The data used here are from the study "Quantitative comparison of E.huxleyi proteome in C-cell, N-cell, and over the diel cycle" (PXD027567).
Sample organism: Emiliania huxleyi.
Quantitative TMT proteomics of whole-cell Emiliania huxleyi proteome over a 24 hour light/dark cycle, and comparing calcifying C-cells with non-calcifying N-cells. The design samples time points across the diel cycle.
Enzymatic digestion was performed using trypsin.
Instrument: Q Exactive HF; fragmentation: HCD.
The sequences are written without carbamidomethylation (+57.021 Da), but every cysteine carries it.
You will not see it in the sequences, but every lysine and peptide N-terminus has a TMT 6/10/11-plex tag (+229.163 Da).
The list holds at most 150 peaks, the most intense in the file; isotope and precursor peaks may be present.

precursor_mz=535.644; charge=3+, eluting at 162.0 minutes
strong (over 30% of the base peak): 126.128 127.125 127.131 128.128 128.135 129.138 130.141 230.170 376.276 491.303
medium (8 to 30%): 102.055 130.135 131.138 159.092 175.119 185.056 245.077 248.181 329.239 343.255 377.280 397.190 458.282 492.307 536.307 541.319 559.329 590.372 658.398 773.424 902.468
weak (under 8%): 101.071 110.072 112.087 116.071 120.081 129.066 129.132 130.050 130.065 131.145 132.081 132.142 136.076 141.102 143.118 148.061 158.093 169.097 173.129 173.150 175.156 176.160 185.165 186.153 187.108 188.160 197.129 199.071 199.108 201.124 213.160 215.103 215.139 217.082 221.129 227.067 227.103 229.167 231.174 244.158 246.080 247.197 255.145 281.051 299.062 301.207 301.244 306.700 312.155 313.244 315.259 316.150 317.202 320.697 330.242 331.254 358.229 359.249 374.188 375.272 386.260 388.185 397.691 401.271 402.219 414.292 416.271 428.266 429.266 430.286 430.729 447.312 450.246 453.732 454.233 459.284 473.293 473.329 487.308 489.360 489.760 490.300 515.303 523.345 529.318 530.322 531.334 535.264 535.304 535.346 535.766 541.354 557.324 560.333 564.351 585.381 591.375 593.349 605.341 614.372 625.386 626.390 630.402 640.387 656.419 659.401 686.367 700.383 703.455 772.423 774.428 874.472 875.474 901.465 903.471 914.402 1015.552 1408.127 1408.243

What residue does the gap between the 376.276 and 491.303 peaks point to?
That is a gap of 115.027, so it matches aspartate (D) (residue mass 115.027).

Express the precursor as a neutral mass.
1603.910 Da, obtained as 3 × (m/z − 1.00728).

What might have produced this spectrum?
VETVDELVDK, probability 99%

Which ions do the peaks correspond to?
* 376.28 = y1
* 230.17 = cleaved tag
* 491.30 = y2
* 130.14 = reporter
* 129.14 = reporter
* 128.14 = reporter
* 127.13 = reporter
* 128.13 = reporter
* 126.13 = reporter
* 127.13 = reporter
* 590.37 = y3
* 773.42 = b5
* 559.33 = b3
* 902.47 = b6
* 245.08 = int DE
* 131.14 = reporter
* 458.28 = b2
* 329.24 = b1
* 492.31 = y2 iso1
* 541.32 = b3-H2O
* 658.40 = b4
* 377.28 = y1 iso1
* 102.06 = immonium E
* 130.14 = reporter
* 301.24 = a1
* 774.43 = b5 iso1
* 185.17 = int LV-CO
* 903.47 = b6 iso1
* 591.38 = y3 iso1
* 560.33 = b3 iso1
* 231.17 = cleaved tag iso1
* 640.39 = b4-H2O
* 217.08 = int DE-CO
* 430.29 = a2
* 531.33 = a3
* 129.13 = reporter
* 215.10 = int VD
* 874.47 = a6
* 630.40 = a4
* 227.07 = int DE-H2O
* 187.11 = int VD-CO
* 316.15 = int TVD
* 473.29 = y2-H2O
* 459.28 = b2 iso1
* 359.25 = y1-NH3
* 659.40 = b4 iso1
* 173.13 = int TV-CO
* 213.16 = int LV
* 875.47 = a6 iso1
* 246.08 = int DE iso1
* 132.14 = reporter iso1
* 1015.55 = b7
* 703.46 = y4
* 330.24 = b1 iso1
* 201.12 = int TV
* 131.15 = reporter

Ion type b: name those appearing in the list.
b1, b2, b3, b4, b5, b6 and b7.

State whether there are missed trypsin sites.
Zero missed sites.